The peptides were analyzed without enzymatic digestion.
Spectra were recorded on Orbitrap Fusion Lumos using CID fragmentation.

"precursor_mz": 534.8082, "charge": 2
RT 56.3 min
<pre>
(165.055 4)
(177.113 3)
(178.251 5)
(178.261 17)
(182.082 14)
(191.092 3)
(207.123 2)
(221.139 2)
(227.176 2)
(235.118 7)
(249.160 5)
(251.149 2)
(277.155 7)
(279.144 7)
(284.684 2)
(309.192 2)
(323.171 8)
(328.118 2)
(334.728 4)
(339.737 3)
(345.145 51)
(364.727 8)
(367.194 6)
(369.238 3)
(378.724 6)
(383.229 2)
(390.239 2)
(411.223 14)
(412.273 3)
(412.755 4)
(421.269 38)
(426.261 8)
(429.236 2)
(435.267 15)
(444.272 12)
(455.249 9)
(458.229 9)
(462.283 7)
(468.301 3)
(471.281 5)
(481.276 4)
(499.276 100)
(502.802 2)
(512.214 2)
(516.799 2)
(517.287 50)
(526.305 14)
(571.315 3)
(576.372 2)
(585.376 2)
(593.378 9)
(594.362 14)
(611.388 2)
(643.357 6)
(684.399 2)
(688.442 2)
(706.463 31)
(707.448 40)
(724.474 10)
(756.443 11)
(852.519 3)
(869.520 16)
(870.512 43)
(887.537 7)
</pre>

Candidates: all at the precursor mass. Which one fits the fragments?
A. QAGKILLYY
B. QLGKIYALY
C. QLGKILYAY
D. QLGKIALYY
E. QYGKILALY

A; QAGKILLYY. Number of matched b and y ions: 10 for A, 3 for B, 3 for C, 7 for D and 3 for E.

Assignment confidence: strong
Other candidates: KVVGNLLYY (very weak)
Assigned peaks, taking the likeliest candidate: 182.08 (y1) | 227.18 (internal-IL) | 249.16 (internal-LY-CO) | 277.16 (internal-LY) | 345.15 (y2) | 390.24 (internal-LLY) | 444.27 (b8++) | 458.23 (y3) | 481.28 (b5-NH3) | 571.32 (y4) | 593.38 (b6-H2O) | 594.36 (b6-NH3) | 611.39 (b6) | 684.40 (y5) | 706.46 (b7-H2O) | 707.45 (b7-NH3) | 724.47 (b7) | 869.52 (y7) | 870.51 (b8-NH3) | 887.54 (b8)